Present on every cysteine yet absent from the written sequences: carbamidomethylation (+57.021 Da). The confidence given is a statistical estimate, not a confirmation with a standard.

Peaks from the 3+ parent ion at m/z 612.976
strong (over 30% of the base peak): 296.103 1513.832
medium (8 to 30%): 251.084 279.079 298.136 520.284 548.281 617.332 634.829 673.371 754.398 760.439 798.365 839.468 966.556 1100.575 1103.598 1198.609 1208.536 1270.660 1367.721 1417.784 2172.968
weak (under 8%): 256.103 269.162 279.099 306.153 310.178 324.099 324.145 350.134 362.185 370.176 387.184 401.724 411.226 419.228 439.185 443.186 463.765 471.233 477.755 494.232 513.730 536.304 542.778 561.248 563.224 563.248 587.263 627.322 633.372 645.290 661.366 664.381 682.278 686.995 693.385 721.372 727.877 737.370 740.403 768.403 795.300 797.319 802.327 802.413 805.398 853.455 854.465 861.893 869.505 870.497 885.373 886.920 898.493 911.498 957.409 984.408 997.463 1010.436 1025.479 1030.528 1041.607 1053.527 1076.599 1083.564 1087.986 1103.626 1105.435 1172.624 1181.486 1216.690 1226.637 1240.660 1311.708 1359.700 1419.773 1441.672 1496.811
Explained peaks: {"a2": 296.10, "int PAE": 298.14, "b2": 324.10, "int PAEL": 411.23, "int WNAV": 471.23, "int PAELH": 548.28, "y5": 617.33, "int PAELHL": 661.37, "y11(2+)": 673.37, "y6-NH3": 737.37, "y6": 754.40, "y7": 853.46, "y8": 966.56, "y9": 1103.60, "y10": 1216.69, "y13-NH3": 1496.81, "y13": 1513.83}
Top candidate: CYPAELHLVHWNAVK
Reliability: almost certain, 99%
PTMs: only the fixed ones; Calculated monoisotopic mass: 1835.9141 Da; Explained intensity: 37%; Bond coverage: 8 of 14; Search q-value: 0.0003; Taxon: Mus musculus; Precursor neutral mass: 1835.906 Da; Stretches of unproven order: C1-Y2, P3-A4, W11-K15

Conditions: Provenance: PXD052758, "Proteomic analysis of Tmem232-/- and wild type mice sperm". Organism of origin: Mus musculus. The sample: material: sperm from caudal epididymis; time: 8 weeks old; multiplexed genotypes: Tmem232 knockout and wild type. Digestion: trypsin. Note that the instrument was timsTOF Pro. Fragments with a clear isotope pattern were recalculated as singly charged ions.